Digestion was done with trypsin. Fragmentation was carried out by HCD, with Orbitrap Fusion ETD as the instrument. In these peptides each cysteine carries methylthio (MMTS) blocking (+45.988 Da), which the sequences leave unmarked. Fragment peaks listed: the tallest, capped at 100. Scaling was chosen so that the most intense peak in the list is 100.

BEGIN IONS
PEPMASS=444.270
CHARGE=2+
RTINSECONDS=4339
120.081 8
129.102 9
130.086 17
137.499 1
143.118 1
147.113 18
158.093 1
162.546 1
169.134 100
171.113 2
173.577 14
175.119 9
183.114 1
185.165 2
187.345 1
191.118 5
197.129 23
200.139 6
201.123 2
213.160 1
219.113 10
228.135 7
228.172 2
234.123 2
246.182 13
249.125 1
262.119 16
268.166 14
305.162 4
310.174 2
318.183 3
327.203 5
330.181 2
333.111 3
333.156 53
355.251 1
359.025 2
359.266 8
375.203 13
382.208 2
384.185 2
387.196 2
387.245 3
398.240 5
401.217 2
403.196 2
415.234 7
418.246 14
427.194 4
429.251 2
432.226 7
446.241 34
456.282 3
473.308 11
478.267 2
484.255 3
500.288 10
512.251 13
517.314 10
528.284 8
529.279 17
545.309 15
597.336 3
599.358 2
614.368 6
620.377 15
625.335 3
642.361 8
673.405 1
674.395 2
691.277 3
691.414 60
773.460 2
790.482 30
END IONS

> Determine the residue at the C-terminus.
Lysine, K.

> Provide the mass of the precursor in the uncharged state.
With 1.00728 as the proton mass, (m/z − 1.00728) × 2 = 886.525 Da.

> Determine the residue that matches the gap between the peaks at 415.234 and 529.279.
Observed 114.045, residue mass 114.043, matched to asparagine (N).

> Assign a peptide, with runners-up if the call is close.
PVAFNLVK (confidence 0.99)

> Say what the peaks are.
F immonium (120.081); y1-H2O (129.102); y1-NH3 (130.086); int. VA-CO (143.118); y1 (147.113); a2 (169.134); int. VA (171.113); int. LV-CO (185.165); int. AF-CO (191.118); b2 (197.129); int. NL-CO (200.139); int. LV (213.160); int. AF (219.113); int. NL (228.135); y2-H2O (228.172); int. FN-CO (234.123); y2 (246.182); int. FN (262.119); b3 (268.166); int. VAF (318.183); int. NLV (327.203); int. AFN (333.156); y3 (359.266); int. FNL (375.203); b4 (415.234); int. VAFN (432.226); int. AFNL (446.241); y4-NH3 (456.282); y4 (473.308); b5-NH3 (512.251); b5 (529.279); a6 (614.368); y5 (620.377); b6-NH3 (625.335); b6 (642.361); y6 (691.414); y7-NH3 (773.460); y7 (790.482)